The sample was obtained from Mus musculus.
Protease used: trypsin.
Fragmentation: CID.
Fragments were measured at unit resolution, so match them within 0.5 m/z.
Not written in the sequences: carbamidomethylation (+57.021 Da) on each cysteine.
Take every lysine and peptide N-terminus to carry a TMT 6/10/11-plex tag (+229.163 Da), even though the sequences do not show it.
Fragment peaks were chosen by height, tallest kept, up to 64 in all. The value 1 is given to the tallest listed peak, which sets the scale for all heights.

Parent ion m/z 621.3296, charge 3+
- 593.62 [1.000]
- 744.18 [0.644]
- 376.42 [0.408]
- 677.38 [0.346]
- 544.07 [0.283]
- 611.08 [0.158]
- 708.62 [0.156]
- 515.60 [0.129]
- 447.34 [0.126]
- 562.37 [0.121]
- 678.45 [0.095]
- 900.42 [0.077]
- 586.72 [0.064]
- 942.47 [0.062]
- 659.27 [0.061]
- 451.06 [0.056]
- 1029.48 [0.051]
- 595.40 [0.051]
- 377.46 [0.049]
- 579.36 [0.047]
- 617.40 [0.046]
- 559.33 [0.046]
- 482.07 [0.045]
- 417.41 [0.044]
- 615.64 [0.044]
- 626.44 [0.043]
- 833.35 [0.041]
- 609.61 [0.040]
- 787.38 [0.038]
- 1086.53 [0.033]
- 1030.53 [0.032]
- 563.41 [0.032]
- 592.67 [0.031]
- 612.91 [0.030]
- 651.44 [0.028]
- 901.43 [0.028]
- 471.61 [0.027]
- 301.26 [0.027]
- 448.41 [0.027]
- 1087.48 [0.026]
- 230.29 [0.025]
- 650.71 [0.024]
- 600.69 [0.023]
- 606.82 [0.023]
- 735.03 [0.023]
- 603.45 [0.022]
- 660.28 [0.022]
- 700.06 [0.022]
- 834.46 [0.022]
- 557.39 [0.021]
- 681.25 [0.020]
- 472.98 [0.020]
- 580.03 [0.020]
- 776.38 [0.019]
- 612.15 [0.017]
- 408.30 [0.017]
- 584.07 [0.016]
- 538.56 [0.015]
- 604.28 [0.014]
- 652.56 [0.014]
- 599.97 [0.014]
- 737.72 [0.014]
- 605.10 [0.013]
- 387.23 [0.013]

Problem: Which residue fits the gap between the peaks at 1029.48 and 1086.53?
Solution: Measured gap 57.05 versus residue mass 57.02: a match to glycine (G).

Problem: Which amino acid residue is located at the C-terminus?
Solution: Lysine (K).

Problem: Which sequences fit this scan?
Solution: QGGSPMIEGVDDAK
Estimated probability: 0.99

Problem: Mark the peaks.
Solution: y1 +K 376.42 | y2 +A 447.34 | y3 +D 562.37 | y4 +D 677.38 | b4 559.33 | b6 +PM 787.38 | b7 +I 900.42 | b8 +E 1029.48 | b8++ 515.60 | b9 +G 1086.53 | b9++ 544.07 | b10++ +V 593.62 | b12++ +DD 708.62 | b13++ +A 744.18 | y1 isotope 377.46 | y2 isotope 448.41 | y3 isotope 563.41 | y4 isotope 678.45 | b7 isotope 901.43 | b8 isotope 1030.53 | b9 isotope 1087.48

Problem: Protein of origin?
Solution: Unconventional myosin-Va (Myo5a, Q99104), residues 290 to 303.

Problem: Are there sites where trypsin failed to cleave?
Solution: Missed cleavages: none.

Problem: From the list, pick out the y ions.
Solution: y1, y2, y3 and y4.

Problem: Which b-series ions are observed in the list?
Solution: b4, b6, b7, b8, b9, b10, b12 and b13.